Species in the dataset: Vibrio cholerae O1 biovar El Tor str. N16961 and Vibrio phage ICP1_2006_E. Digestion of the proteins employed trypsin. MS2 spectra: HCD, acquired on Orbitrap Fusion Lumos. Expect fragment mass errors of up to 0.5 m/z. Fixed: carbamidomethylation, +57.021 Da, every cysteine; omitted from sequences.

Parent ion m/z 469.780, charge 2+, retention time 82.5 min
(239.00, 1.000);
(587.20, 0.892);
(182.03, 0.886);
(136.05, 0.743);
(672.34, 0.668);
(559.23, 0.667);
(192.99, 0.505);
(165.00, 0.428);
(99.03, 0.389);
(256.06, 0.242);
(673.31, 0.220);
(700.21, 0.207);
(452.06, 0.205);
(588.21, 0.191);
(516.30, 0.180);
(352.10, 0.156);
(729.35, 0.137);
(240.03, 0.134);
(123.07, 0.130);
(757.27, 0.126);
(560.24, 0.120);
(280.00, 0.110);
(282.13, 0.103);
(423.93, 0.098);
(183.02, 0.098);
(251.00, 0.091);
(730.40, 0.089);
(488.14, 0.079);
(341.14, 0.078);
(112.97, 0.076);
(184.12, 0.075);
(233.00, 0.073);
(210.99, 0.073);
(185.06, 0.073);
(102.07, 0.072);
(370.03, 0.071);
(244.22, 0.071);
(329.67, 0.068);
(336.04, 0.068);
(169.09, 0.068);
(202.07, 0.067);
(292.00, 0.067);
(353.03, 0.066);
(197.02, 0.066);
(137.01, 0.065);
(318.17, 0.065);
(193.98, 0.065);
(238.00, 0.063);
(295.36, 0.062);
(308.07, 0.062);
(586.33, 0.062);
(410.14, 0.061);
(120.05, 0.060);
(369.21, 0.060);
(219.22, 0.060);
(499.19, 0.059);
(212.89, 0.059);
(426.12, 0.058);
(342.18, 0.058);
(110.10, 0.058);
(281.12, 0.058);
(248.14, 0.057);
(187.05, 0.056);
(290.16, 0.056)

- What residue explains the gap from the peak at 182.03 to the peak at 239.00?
  A difference of 56.97 is observed; it matches glycine (G), residue mass 57.02.

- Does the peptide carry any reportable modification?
  Modifications to report: none.

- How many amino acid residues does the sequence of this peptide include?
  8 amino acid residues.

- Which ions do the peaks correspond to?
    182.03 y(1)
  239.00 y(2)
  256.06 b(2)
  369.21 b(3)
  516.30 b(4)
  587.20 b(5)
  700.21 b(6)
  757.27 b(7)
  238.00 b(2)-H2O
  499.19 b(4)-NH3
  341.14 a(3)
  729.35 a(7)
  352.10 y(3) or b(3)-NH3
  120.05 Imm-F
  136.05 Imm-Y
  588.21 b(5) M+1

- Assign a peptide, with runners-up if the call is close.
  VRIFAIGY (99%)